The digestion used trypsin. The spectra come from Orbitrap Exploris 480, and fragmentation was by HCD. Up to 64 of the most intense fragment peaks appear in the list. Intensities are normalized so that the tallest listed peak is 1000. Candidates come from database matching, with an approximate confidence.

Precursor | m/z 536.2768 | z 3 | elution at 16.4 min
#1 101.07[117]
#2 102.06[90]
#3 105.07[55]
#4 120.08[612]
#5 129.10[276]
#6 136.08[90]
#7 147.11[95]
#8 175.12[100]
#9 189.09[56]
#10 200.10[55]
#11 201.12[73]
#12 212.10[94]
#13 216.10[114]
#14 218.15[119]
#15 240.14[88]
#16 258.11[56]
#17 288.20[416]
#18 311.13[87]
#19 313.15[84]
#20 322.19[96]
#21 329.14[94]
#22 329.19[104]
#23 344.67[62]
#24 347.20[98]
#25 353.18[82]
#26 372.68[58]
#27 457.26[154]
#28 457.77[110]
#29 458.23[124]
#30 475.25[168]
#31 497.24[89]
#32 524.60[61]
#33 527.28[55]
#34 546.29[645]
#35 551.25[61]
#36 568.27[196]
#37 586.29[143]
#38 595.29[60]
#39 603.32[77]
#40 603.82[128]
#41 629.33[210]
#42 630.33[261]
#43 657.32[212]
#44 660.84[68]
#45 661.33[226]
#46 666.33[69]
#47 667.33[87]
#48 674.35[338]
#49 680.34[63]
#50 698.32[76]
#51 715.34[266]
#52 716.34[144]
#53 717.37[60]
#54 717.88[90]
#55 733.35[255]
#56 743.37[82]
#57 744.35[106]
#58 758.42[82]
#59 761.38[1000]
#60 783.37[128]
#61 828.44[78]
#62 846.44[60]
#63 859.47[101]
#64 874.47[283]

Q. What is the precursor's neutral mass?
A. From (m/z − 1.00728) × 3 we get 1605.809 Da.

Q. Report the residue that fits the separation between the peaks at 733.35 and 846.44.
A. With a residue mass of 113.08, leucine or isoleucine (L/I) matches the gap of 113.09.

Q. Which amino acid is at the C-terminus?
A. Lysine, written K.

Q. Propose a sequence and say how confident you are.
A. EKEQAFLSQAQEAK
How sure: high

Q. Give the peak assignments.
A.
- 101.07: immonium Q
- 102.06: a1
- 120.08: immonium F
- 129.10: y1-H2O
- 147.11: y1
- 200.10: int QA
- 201.12: y2-NH3
- 216.10: int SQ
- 218.15: y2
- 240.14: b2-H2O
- 258.11: int EQ
- 347.20: y3
- 372.68: y7-NH3^2+
- 458.23: y4-NH3
- 475.25: y4
- 497.24: b4-H2O
- 546.29: y5
- 568.27: b5-H2O
- 586.29: b5
- 657.32: y6-NH3
- 674.35: y6
- 715.34: b6-H2O
- 733.35: b6
- 743.37: y7-H2O
- 744.35: y7-NH3
- 761.38: y7
- 846.44: b7
- 874.47: y8

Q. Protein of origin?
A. Flagellar motor switch protein FliN (fliN, Q72G17, Nitratidesulfovibrio vulgaris), residues 55 to 68.

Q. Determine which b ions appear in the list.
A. b5, b6 and b7.

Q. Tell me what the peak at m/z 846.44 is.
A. The peak at m/z 846.44 is assigned to b7, which represents the first 7 residues (EKEQAFL), charge 1+.

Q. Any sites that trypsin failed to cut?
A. Total missed: 1 (after K2).